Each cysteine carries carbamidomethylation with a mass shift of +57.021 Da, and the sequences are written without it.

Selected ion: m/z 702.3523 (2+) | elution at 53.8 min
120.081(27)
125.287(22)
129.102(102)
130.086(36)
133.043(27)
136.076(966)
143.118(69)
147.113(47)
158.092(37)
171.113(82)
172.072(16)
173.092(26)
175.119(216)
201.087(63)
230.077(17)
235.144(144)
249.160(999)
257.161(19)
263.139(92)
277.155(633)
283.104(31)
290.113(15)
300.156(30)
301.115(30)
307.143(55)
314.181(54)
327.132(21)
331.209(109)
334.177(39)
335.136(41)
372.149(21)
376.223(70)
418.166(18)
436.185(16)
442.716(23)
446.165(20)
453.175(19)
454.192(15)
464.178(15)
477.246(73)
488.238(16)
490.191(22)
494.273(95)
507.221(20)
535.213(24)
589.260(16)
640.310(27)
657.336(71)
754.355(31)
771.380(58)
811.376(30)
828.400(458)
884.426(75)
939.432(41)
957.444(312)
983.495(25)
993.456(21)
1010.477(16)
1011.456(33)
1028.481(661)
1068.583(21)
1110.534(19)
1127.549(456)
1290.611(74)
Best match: IYVAEGNYYGVR 0.99
PTMs: none
Elemental formula: C65H94N16O19
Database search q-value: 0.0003
Source protein: DUF1565 domain-containing protein (TDE_2210, Q73KK8)
Position in protein: 58-69
Ion assignments:
120.081(27) (none)
125.287(22) (none)
129.102(102) (none)
130.086(36) (none)
133.043(27) (none)
136.076(966) (imm(Y))
143.118(69) (int(VA-28))
147.113(47) (none)
158.092(37) (y1-17)
171.113(82) (int(VA))
172.072(16) (int(GN))
173.092(26) (int(AE-28))
175.119(216) (y1)
201.087(63) (int(AE))
230.077(17) (none)
235.144(144) (int(YV-28))
249.160(999) (a2)
257.161(19) (y2-17)
263.139(92) (int(YV))
277.155(633) (b2)
283.104(31) (int(EGN-18))
290.113(15) (none)
300.156(30) (int(VAE))
301.115(30) (int(EGN))
307.143(55) (none)
314.181(54) (y3-17)
327.132(21) (int(YY))
331.209(109) (y3)
334.177(39) (int(YVA))
335.136(41) (int(GNY))
372.149(21) (int(AEGN))
376.223(70) (b3)
418.166(18) (none)
436.185(16) (none)
442.716(23) (none)
446.165(20) (none)
453.175(19) (none)
454.192(15) (none)
464.178(15) (int(EGNY))
477.246(73) (y4-17)
488.238(16) (none)
490.191(22) (none)
494.273(95) (y4)
507.221(20) (none)
535.213(24) (none)
589.260(16) (none)
640.310(27) (y5-17)
657.336(71) (y5)
754.355(31) (y6-17)
771.380(58) (y6)
811.376(30) (y7-17)
828.400(458) (y7)
884.426(75) (none)
939.432(41) (y8-18)
957.444(312) (y8)
983.495(25) (none)
993.456(21) (none)
1010.477(16) (y9-18)
1011.456(33) (y9-17)
1028.481(661) (y9)
1068.583(21) (none)
1110.534(19) (none)
1127.549(456) (y10)
1290.611(74) (y11)

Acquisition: Organism(s): Treponema denticola ATCC 35405. Sample details: strain: ATCC 35405. Peptides were generated by digestion with trypsin. Fragmentation: HCD; instrument: Q Exactive.